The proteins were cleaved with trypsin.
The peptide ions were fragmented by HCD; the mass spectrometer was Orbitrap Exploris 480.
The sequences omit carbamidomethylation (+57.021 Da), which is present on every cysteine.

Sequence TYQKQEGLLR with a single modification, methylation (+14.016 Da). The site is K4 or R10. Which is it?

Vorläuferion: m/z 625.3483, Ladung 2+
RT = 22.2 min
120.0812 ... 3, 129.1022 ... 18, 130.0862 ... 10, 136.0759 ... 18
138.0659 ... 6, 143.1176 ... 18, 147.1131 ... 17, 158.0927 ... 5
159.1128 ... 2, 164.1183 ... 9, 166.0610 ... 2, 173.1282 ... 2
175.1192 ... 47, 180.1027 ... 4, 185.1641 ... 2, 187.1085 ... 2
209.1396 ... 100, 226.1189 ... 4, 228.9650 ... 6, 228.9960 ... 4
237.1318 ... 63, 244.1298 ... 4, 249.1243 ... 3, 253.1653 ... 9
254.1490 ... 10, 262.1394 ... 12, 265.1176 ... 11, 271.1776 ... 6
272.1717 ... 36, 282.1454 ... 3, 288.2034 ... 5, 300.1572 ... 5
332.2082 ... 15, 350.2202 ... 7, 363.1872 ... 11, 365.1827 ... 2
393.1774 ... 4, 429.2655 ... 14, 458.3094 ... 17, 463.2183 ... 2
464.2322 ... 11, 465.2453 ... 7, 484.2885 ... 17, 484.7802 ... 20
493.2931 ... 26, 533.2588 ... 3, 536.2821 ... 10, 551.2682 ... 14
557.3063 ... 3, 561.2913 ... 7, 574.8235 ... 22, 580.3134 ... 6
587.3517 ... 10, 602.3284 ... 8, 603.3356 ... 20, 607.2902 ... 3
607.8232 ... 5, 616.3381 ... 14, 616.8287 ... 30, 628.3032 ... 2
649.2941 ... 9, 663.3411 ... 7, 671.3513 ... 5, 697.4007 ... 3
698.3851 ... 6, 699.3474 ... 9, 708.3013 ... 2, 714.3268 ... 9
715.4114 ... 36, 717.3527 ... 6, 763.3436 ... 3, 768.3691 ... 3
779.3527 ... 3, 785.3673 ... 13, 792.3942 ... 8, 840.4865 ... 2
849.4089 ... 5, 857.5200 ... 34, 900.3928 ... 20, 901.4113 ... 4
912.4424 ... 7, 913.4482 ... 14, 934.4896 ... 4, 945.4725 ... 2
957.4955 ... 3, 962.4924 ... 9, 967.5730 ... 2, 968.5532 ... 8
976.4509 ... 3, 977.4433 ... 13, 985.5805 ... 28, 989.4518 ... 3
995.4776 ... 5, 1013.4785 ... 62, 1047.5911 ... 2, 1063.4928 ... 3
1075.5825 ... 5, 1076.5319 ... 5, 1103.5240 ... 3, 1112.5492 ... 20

The modification is on K4: TYQK[+14.0157]QEGLLR. Judged by y1+ at 175.1192, y4+ at 458.3094 and y6+ at 715.4114, the fit is to K4 and not to R10.

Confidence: 90%
Peak labels:
* 175.12 = y1+
* 288.20 = y2+
* 458.31 = y4+
* 587.35 = y5+
* 715.41 = y6+
* 857.52 = y7+
* 429.27 = y7++
* 985.58 = y8+
* 493.29 = y8++
* 574.82 = y9++
* 265.12 = b2+
* 393.18 = b3+
* 663.34 = b5+
* 792.39 = b6+
* 849.41 = b7+
* 962.49 = b8+
* 1075.58 = b9+
* 158.09 = y1-NH3+
* 271.18 = y2-NH3+
* 697.40 = y6-H2O+
* 698.39 = y6-NH3+
* 840.49 = y7-NH3+
* 967.57 = y8-H2O+
* 968.55 = y8-NH3+
* 484.29 = y8-H2O++
* 484.78 = y8-NH3++
* 945.47 = b8-NH3+
* 365.18 = a3+
* 1047.59 = a9+
* 616.34 = p-H2O++
* 616.83 = p-NH3++
* 282.15 = internal EGL-H2O
* 300.16 = internal EGL
* 136.08 = imm Y